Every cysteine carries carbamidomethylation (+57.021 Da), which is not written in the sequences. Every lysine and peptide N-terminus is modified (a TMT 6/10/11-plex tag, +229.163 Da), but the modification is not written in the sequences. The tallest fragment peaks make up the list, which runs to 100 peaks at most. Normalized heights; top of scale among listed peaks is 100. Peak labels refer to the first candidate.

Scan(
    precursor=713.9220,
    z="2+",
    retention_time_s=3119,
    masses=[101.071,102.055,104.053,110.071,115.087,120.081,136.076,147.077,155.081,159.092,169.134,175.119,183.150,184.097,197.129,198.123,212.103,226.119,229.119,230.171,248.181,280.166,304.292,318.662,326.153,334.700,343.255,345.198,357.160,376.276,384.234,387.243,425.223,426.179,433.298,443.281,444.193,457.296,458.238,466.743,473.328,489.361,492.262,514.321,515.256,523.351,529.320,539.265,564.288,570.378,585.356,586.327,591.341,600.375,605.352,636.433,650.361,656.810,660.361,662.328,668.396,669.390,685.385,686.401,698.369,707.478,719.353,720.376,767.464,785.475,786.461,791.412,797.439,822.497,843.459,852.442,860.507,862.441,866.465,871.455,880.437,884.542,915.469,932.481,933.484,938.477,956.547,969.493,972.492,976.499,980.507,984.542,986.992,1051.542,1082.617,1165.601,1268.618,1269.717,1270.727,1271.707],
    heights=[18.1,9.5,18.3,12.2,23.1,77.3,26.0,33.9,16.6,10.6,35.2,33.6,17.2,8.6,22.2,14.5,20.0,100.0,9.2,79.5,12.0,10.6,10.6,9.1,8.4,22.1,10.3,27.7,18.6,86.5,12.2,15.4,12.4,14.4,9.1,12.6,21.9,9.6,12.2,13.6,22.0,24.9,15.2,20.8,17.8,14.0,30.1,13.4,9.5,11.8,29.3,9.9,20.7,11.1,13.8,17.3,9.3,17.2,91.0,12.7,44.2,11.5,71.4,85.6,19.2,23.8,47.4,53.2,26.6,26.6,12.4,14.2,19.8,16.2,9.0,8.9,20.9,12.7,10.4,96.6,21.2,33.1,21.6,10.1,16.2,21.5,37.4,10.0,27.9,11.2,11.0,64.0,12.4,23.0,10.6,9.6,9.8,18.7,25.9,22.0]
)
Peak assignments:
  120.081 immonium F
  230.171 tag ion
  345.198 b1
  376.276 y1
  489.361 y2
  492.262 b2
  605.352 b3
  636.433 y3
  707.478 y4
  720.376 b4
  791.412 b5
  822.497 y5
  938.477 b6
Proposed peptides:
  DFIDAFLK, 0.99
Theoretical neutral mass: 1425.8273 Da | Error: +1.5 ppm | Matched intensity: 20% | Cleavages seen: 7 of 7 | Residues whose order the peaks leave open: none

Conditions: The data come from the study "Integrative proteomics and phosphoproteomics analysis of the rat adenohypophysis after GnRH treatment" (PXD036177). The sample is from Rattus norvegicus. Experimental condition: material: adenohypophysis; multiplexed conditions: negative control and GnRH (gonadorelin) treated. Enzyme used for proteolysis: trypsin. Mass spectrometer: Q Exactive HF. Fragmentation method: HCD.